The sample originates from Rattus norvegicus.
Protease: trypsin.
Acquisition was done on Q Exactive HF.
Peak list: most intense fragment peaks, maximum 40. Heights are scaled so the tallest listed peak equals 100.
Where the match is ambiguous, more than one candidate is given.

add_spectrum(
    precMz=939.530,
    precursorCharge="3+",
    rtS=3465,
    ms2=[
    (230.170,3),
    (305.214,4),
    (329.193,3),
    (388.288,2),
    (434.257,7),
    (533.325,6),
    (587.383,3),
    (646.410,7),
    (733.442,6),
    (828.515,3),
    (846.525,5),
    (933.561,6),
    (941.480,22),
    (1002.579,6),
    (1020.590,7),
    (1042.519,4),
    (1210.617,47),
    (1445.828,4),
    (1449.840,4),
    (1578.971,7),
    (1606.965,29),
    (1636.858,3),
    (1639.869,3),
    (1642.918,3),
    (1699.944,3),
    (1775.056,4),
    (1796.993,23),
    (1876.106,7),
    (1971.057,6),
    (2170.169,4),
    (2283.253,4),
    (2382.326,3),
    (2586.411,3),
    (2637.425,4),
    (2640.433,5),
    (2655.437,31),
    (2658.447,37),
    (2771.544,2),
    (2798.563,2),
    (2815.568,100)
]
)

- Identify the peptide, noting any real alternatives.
  (+304.21)-EVLSLSSPGK(+304.21)PATPGAATAGSPGR
Estimated confidence: 99%

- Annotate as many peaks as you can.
  305.214 = intact tag, 329.193 = y3, 434.257 = b1, 533.325 = b2, 587.383 = int. PGK(+304.21), 646.410 = b3, 733.442 = b4, 828.515 = b5-18, 846.525 = b5, 933.561 = b6, 941.480 = y11, 1002.579 = b7-18, 1020.590 = b7, 1042.519 = y12, 1210.617 = y14, 1578.971 = a10, 1606.965 = b10, 1642.918 = y15, 1699.944 = y16, 1775.056 = b12, 1796.993 = y17, 1876.106 = b13, 1971.057 = y19